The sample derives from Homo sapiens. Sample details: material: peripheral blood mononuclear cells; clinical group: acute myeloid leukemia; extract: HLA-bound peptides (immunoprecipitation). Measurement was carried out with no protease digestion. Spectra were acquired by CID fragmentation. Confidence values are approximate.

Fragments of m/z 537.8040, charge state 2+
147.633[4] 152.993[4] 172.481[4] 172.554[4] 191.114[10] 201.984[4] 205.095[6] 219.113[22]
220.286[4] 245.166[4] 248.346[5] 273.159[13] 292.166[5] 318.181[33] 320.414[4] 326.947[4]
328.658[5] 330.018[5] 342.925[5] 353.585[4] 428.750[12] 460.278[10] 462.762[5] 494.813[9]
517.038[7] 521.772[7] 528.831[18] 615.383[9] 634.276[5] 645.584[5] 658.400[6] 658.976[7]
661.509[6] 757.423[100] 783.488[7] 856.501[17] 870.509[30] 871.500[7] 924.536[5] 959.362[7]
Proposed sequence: FAVPDKVLW
Confidence in the match: 95%
Could also be: none
Modifications: none
Elemental formula: C54H79N11O12
Calculated monoisotopic mass: 1073.5910 Da
Precursor error: +2.3 ppm
Share of listed intensity explained: 51%
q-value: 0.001
Precursor neutral mass: 1073.593 Da
Annotated peaks: 205.10 = y1, 219.11 = b2, 318.18 = b3, 428.75 = y7++, 757.42 = b7, 856.50 = y7, 870.51 = b8